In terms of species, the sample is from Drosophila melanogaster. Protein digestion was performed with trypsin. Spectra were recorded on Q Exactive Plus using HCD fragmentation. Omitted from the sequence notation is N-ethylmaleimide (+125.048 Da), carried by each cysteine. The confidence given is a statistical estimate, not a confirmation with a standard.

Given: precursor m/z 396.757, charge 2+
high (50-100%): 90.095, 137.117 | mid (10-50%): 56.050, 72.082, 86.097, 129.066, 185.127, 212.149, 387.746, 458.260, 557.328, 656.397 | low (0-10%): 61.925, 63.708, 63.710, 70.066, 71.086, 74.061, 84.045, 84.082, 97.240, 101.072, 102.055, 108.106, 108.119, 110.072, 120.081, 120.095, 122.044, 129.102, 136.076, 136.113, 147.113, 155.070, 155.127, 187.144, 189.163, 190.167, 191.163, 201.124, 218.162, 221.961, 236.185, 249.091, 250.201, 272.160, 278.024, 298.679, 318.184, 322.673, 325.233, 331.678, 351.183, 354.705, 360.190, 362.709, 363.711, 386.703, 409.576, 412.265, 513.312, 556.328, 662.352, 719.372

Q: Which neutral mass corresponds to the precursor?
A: Neutral mass = 2 × (m/z − 1.00728) = 791.499 Da.

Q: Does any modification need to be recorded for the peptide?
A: Yes, this peptide has a heavy SILAC label on K1 and a heavy SILAC label on R7.

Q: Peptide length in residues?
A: It contains 7 residues.

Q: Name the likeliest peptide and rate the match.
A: K[Label:13C(6)15N(2)]VVSVSR[Label:13C(6)15N(4)], probability 99%

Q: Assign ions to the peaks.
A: imm V (72.08) | y1 (185.13) | b2 (236.19) | y2 (272.16) | y4 (458.26) | y5 (557.33) | y6 (656.40)

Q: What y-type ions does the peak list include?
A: y1, y2, y4, y5 and y6.